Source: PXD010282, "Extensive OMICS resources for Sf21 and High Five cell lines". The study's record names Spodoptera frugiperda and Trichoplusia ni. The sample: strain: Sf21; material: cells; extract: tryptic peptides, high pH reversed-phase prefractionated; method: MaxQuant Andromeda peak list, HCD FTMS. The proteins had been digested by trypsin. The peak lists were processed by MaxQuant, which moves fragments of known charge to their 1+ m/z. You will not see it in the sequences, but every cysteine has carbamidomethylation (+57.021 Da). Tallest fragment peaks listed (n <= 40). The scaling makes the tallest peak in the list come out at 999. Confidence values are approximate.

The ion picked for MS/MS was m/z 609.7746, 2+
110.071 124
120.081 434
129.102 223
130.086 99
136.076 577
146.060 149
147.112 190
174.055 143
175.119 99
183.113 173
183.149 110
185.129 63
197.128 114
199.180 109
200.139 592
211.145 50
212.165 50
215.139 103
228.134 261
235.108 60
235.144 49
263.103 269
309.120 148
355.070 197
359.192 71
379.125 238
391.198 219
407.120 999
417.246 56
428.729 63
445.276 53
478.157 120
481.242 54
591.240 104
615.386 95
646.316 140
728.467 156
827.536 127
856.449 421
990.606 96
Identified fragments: -
Ranked matches: no confident match
Precursor neutral mass: 1217.535 Da